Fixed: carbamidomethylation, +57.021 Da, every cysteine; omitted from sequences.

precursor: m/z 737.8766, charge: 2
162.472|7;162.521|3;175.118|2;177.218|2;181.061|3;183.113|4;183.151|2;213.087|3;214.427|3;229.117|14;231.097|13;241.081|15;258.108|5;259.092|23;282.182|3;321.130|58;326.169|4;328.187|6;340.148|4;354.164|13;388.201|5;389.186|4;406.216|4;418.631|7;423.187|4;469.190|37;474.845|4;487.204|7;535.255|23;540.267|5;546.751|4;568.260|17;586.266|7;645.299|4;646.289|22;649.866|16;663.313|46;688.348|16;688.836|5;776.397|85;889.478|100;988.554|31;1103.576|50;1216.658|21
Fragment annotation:
ion	m/z
y3 +QMK	406.216
y4 +E	535.255
y5 +Q	663.313
y6 +I	776.397
y7 +L	889.478
y8 +V	988.554
y9 +D	1103.576
y10 +L	1216.658
b2 +EE	259.092
b4 +LD	487.204
b5 +V	586.266
y3-H2O	388.201
y3-NH3	389.186
y5-H2O	645.299
y5-NH3	646.289
b2-H2O	241.081
b3-H2O	354.164
b4-H2O	469.190
b5-H2O	568.260
a2	231.097
internal-LD	229.117
internal-QE	258.108
internal-LDV	328.187
Match: EELDVLIQEQMK
Est. probability: 99%
Calculated mass: 1473.7385 Da
Error: +0.1 ppm
Share of listed intensity explained: 78%
Bond coverage: 8 of 11
From protein: Beta-adducin isoform X1 (add2, A0A6P6MW59)
Residues: 54-65
Residues the ladder does not order: Q10-K12

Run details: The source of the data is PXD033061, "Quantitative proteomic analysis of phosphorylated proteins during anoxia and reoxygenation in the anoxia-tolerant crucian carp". The biological material was derived from Carassius carassius. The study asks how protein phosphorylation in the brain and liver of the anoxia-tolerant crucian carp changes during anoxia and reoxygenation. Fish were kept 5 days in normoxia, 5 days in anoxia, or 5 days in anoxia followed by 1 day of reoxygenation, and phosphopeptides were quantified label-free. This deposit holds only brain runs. Conditions of this sample: material: brain; extract: phosphopeptides (TiO2 enrichment). Enzymatic digestion was performed using trypsin. The instrument in this experiment was Q Exactive.